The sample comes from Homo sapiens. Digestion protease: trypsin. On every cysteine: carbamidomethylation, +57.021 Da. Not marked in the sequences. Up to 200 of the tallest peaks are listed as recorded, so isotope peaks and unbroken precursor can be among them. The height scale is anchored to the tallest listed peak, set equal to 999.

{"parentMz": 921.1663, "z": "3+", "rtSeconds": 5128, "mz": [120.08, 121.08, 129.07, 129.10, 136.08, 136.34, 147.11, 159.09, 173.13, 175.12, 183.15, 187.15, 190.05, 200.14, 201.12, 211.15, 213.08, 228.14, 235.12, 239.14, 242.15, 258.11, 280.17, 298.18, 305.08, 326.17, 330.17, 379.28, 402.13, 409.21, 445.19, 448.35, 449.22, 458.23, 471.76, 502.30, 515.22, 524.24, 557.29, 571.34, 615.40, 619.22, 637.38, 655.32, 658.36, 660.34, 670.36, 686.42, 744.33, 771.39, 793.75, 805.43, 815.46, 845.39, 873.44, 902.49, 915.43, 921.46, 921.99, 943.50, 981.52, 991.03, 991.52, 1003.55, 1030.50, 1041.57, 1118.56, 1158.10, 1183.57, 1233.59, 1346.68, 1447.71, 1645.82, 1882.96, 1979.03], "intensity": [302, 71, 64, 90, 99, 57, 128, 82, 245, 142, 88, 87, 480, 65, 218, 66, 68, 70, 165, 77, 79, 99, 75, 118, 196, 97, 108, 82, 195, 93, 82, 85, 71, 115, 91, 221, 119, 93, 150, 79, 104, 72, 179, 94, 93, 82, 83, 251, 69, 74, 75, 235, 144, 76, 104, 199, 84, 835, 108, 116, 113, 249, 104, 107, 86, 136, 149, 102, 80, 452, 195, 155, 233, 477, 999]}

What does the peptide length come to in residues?
Residues: 23.

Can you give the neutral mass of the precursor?
2760.477 Da, the result of (m/z minus 1.00728) times 3.

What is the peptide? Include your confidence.
SLEQVLLPHVDTFLQVHFSPIWR [secure, 99%]

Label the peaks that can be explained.
175.12 (y1), 571.34 (y4), 658.36 (y5), 805.43 (y6), 471.76 (y7++), 1041.57 (y8), 1645.82 (y13), 1979.03 (y16), 201.12 (b2), 330.17 (b3), 458.23 (b4), 557.29 (b5), 981.52 (y16-NH3++), 173.13 (a2), 280.17 (int SPI-H2O), 298.18 (int SPI), 120.08 (imm(F)), 159.09 (imm(W)), 121.08 (imm(F) M+1)